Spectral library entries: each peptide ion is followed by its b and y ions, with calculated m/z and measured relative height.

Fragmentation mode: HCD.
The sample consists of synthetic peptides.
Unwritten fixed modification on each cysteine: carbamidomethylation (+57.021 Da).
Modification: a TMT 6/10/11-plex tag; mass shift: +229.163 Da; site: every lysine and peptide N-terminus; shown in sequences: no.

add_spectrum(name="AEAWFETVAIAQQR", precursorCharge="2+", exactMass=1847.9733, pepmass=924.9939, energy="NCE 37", peaks=[
    (175.119, 40, "y1"),
    (301.207, 49, "b1"),
    (303.178, 9, "y2"),
    (430.250, 100, "b2"),
    (501.287, 78, "b3"),
    (502.273, 25, "y4"),
    (615.357, 11, "y5"),
    (686.394, 20, "y6"),
    (687.366, 51, "b4"),
    (785.463, 11, "y7"),
    (834.435, 24, "b5"),
    (886.510, 25, "y8"),
    (963.477, 22, "b6"),
    (1015.553, 18, "y9"),
    (1064.525, 18, "b7"),
    (1162.621, 29, "y10"),
    (1163.593, 22, "b8"),
    (1234.631, 18, "b9"),
    (1347.715, 4, "b10"),
    (1348.701, 16, "y11"),
    (1419.738, 15, "y12"),
    (1548.781, 5, "y13")
])

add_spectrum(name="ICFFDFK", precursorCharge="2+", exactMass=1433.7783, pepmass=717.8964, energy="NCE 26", peaks=[
    (343.254, 38, "b1"),
    (376.276, 12, "y1"),
    (503.285, 12, "b2"),
    (523.344, 100, "y2"),
    (638.371, 10, "y3"),
    (650.353, 11, "b3"),
    (785.440, 12, "y4"),
    (797.422, 7, "b4"),
    (912.449, 91, "b5"),
    (932.508, 11, "y5"),
    (1059.517, 7, "b6"),
    (1092.539, 44, "y6")
])

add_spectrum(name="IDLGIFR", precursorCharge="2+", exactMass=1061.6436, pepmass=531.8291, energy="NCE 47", peaks=[
    (175.119, 87, "y1"),
    (322.187, 11, "y2"),
    (343.254, 20, "b1"),
    (435.271, 2, "y3"),
    (458.281, 93, "b2"),
    (492.293, 8, "y4"),
    (571.365, 30, "b3"),
    (605.377, 73, "y5"),
    (628.387, 100, "b4"),
    (720.404, 10, "y6"),
    (741.471, 9, "b5")
])

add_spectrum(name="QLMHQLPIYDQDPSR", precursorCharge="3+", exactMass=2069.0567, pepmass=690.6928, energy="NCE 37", peaks=[
    (175.119, 25, "y1"),
    (358.229, 15, "b1"),
    (359.204, 100, "y3"),
    (370.210, 37, "b4++"),
    (434.239, 71, "b5++"),
    (471.313, 37, "b2"),
    (474.231, 2, "y4"),
    (490.781, 8, "b6++"),
    (545.762, 2, "y9++"),
    (602.353, 75, "b3"),
    (666.333, 1, "y11++"),
    (717.316, 8, "y6"),
    (739.412, 43, "b4"),
    (867.471, 14, "b5"),
    (880.380, 23, "y7"),
    (980.555, 5, "b6"),
    (993.464, 9, "y8"),
    (1090.516, 57, "y9"),
    (1203.600, 8, "y10"),
    (1331.659, 1, "y11")
])